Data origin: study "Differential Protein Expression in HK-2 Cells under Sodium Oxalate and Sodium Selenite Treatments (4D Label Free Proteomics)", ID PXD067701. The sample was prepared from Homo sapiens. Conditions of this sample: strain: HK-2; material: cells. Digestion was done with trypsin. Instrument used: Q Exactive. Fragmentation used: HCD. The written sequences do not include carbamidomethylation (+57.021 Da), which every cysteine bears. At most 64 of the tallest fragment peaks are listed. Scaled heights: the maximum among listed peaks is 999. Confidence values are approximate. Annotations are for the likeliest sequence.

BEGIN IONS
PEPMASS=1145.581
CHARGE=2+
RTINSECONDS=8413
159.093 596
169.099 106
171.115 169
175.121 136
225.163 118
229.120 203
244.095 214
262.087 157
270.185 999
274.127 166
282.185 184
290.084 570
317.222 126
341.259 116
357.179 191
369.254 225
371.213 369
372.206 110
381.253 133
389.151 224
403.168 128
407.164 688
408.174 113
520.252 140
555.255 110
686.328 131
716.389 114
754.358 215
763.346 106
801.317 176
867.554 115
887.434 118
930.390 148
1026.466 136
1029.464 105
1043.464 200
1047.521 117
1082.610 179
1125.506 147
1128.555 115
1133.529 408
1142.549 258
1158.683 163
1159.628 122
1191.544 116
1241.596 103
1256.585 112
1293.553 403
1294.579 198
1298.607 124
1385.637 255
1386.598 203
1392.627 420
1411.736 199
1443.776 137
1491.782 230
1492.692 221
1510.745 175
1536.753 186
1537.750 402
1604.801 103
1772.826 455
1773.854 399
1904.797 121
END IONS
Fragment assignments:
mz,ion
159.093,imm W
317.222,y3
371.213,b3
1133.529,y10
1293.553,y11
1392.627,y12
1604.801,y14
First choice: ALWFPALVVCPDCSDEIAVK, probability 0.90
PTMs: only the fixed ones; Monoisotopic mass: 2289.1174 Da; Explained intensity: 17%; Bonds covered: 6 of 19; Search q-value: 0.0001; Observed mass: 2289.147 Da